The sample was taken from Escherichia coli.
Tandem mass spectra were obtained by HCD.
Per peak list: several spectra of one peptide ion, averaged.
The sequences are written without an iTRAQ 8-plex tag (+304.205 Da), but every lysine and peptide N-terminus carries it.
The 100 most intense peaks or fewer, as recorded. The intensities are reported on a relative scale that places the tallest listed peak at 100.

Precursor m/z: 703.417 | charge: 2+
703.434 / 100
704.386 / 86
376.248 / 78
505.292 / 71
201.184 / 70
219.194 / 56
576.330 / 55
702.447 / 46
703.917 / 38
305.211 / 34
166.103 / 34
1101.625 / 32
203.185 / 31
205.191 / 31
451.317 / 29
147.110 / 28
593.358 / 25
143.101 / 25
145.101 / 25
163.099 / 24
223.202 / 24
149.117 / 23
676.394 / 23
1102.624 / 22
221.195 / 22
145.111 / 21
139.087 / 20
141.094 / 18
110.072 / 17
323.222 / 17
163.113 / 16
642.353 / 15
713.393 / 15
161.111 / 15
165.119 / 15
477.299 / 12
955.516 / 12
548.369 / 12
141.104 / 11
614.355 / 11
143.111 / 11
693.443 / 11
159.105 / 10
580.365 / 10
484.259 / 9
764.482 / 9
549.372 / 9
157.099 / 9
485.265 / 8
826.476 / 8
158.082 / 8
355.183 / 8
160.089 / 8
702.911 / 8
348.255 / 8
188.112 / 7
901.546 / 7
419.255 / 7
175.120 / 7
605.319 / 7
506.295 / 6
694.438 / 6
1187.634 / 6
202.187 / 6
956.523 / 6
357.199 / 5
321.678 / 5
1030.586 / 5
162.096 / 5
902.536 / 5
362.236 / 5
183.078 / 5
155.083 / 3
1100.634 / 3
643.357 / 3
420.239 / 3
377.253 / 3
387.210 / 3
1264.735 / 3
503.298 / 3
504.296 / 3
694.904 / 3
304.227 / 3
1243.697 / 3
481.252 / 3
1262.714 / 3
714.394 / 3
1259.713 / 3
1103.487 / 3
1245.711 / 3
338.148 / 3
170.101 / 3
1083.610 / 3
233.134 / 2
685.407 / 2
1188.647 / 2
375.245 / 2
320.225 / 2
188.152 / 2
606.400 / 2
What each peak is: 451.317 = y1 +K, 580.365 = y2 +E, 693.443 = y3 +L, 764.482 = y4 +A, 901.546 = y5 +H, 1030.586 = y6 +E, 376.248 = b1 +A, 505.292 = b2 +E, 642.353 = b3 +H, 713.393 = b4 +A, 357.199 = b4(2+), 826.476 = b5 +L, 955.516 = b6 +E, 348.255 = a1, 477.299 = a2, 614.355 = a3, 694.904 = p-17(2+), 338.148 = int. EHA, 110.072 = imm. H, 305.211 = intact tag, 377.253 = b1 13C, 506.295 = b2 13C, 643.357 = b3 13C, 694.438 = y3 13C, 714.394 = b4 13C, 902.536 = y5 13C, 956.523 = b6 13C
Candidate: AEHALEK (99%)
Elemental formula: C48[13C]14H104N16[15N]2O18; Calculated monoisotopic mass: 1404.8186 Da; Explained intensity: 25%; Protein match: Aerobic glycerol-3-phosphate dehydrogenase (glpD, P13035); Residues the ladder does not order: none